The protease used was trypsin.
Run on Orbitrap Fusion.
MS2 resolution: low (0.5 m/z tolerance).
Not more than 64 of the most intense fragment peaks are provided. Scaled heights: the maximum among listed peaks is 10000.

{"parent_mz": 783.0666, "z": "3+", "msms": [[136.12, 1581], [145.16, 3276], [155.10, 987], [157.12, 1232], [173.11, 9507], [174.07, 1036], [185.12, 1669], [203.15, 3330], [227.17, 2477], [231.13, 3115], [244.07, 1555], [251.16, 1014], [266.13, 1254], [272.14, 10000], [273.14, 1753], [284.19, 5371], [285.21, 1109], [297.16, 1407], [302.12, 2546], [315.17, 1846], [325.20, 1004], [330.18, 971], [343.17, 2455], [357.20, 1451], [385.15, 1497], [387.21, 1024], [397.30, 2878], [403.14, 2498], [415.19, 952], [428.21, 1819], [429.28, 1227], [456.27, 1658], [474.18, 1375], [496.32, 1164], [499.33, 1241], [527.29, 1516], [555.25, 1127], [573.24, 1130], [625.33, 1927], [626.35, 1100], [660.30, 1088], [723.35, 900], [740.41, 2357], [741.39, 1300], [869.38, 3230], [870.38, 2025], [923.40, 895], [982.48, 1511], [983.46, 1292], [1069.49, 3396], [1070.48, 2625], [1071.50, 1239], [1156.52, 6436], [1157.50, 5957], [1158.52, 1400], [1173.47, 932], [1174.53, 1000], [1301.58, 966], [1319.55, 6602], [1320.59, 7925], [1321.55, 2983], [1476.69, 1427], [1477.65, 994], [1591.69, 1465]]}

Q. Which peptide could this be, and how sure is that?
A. TAVMVALADGVYSSIEDEVLHK (near certain, 99%)

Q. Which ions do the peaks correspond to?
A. 136.12 = imm. Y; 145.16 = a2; 155.10 = b2-H2O; 173.11 = b2; 244.07 = a3; 266.13 = y2-H2O; 272.14 = b3; 284.19 = y2; 385.15 = b4-H2O; 397.30 = y3; 403.14 = b4; 496.32 = y4; 555.25 = b6-H2O; 573.24 = b6; 625.33 = y5; 660.30 = y11 2+; 723.35 = y6-NH3; 740.41 = y6; 741.39 = y6 isotope; 869.38 = y7; 870.38 = y7 isotope; 923.40 = y17 2+; 982.48 = y8; 1069.49 = y9; 1070.48 = y9 isotope; 1156.52 = y10; 1157.50 = y10 isotope; 1301.58 = y11-H2O; 1319.55 = y11

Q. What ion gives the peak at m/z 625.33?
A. What appears at m/z 625.33 is y5, namely the last 5 residues (EVLHK), charge 1+.

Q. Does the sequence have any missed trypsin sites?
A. None were missed.

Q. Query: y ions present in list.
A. y2, y3, y4, y5, y6, y7, y8, y9, y10, y11 and y17.